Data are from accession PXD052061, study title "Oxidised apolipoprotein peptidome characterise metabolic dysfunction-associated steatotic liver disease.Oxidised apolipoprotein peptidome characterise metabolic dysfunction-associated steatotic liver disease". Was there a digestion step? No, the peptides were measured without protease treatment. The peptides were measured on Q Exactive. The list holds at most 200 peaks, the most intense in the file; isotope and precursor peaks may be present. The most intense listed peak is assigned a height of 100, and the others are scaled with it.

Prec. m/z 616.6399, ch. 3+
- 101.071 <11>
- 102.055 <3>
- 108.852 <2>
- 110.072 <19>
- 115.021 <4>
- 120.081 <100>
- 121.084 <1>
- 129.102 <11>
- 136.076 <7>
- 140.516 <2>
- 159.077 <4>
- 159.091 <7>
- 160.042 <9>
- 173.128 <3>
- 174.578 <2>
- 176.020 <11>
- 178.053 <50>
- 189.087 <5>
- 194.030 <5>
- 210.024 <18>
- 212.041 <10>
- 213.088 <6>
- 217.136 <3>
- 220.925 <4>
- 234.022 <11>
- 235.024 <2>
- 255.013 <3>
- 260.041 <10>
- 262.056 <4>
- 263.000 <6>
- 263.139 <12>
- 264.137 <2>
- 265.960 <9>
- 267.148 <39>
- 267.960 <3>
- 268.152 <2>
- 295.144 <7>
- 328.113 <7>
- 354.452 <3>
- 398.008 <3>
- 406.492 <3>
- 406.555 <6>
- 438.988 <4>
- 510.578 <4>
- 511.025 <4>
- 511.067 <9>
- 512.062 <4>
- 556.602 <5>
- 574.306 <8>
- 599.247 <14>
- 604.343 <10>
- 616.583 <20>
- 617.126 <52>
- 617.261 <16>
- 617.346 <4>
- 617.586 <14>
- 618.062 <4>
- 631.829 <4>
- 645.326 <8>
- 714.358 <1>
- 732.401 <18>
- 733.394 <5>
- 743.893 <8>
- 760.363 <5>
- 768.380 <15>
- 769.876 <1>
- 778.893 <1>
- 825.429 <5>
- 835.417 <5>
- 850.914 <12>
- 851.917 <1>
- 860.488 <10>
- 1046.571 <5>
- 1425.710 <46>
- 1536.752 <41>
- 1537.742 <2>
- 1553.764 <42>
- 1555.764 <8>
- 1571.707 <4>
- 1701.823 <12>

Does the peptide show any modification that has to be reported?
No reportable modification.

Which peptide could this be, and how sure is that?
FFQYDTWKQSTQRL
Match probability: 99%
Alternative assignments: none close

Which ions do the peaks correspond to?
120.081 is imm. F, 1425.710 is y11, 1553.764 is y12, 1536.752 is y12-NH3, 267.148 is a2, 732.401 is y6, 768.380 is y12-H2O(2+), 850.914 is y13(2+), 101.071 is imm. Q, 860.488 is y7, 604.343 is y5, 574.306 is y9(2+), 159.091 is imm. W, 295.144 is b2, 136.076 is imm. Y, 189.087 is internal-ST, 1046.571 is y8, 631.829 is y10(2+), 268.152 is a2 iso1, 121.084 is imm. F iso1